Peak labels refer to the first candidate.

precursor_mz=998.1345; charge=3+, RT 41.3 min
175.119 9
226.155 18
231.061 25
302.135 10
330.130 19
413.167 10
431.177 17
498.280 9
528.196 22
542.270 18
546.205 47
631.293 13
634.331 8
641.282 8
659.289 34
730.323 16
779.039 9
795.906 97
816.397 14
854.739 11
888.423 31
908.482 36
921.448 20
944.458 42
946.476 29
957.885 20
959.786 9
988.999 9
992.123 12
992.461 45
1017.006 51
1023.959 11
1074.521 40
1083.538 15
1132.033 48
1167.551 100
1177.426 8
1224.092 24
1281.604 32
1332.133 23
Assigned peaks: 175.119 is y1+ +R, 498.280 is y4+ +HSV, 946.476 is y8+, 1083.538 is y9+ +H, 542.270 is y9++, 634.331 is y11++ +IA, 795.906 is y14++ +PPE, 908.482 is y16++ +PK, 1017.006 is y18++ +GC(cam), 1074.521 is y19++ +D, 1132.033 is y20++ +D, 1167.551 is y21++ +A, 1224.092 is y22++ +I, 1281.604 is y23++ +D, 1332.133 is y24++ +T, 888.423 is y24+++, 921.448 is y25+++ +V, 959.786 is y26+++ +D, 231.061 is b2+ +N(deam)D, 330.130 is b3+ +V, 431.177 is b4+ +T, 546.205 is b5+ +D, 659.289 is b6+ +I, 730.323 is b7+ +A, 1177.426 is b11+, 1023.959 is b19++, 413.167 is b4-H2O+, 528.196 is b5-H2O+, 641.282 is b6-H2O+, 302.135 is a3+, 631.293 is a6+, 992.123 is parent-H2O+++, 992.461 is parent-NH3+++, 226.155 is internal PK
Top candidate: N(deam)DVTDIADDGC(cam)PKPPEIAHGYVEHSVR (0.99)
Formula: C127H194N36O46S; Calculated mass: 2991.3669 Da; Backbone bonds with an ion: 16 of 26; Species: Homo sapiens; Observed mass: 2991.382 Da

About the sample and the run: Sample: Homo sapiens. Sample details: clinical group: histologically normal; time: adult; material: kidney; extract: basic reversed-phase peptide fractionation; method: basic reversed-phase fractionation, LTQ Orbitrap Velos; fraction: 17. MS2 fragmentation method: HCD.